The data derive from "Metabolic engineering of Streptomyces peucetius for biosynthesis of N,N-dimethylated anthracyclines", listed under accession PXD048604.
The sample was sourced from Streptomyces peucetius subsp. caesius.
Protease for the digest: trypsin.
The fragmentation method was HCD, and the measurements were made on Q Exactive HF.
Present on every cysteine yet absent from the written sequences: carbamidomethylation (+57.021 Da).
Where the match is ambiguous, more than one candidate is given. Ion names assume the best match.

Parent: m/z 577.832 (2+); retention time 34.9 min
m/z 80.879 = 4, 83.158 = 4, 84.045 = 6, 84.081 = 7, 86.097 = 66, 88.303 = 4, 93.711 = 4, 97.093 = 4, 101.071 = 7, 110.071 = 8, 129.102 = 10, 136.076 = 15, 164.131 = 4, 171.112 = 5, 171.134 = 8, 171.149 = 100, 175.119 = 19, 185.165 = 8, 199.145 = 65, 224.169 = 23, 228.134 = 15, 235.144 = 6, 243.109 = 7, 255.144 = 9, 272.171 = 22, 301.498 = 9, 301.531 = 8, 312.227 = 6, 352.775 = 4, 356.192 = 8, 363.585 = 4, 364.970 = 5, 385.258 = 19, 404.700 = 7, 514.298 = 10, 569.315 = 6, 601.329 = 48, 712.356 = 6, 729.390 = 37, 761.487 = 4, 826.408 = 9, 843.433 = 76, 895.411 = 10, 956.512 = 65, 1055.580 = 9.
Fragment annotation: 175.119 y1, 272.171 y2, 385.258 y3, 514.298 y4, 601.329 y5, 729.390 y6, 843.433 y7, 956.512 y8, 1055.580 y9, 199.145 b2, 312.227 b3, 255.144 y2-NH3, 712.356 y6-NH3, 356.192 y6-H2O^2+, 826.408 y7-NH3, 171.149 a2, 569.315 prec-NH3^2+, 228.134 int. IN, 243.109 int. NQ, 84.045 immonium E-H2O, 86.097 immonium L/I, 101.071 immonium Q
Proposed peptide: VVINQSELPR
Confidence in the match: 99%
Other possibilities: none found
Modifications: none
Formula: C50H87N15O16
Theoretical neutral mass: 1153.6455 Da
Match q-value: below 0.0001
Measured neutral mass: 1153.649 Da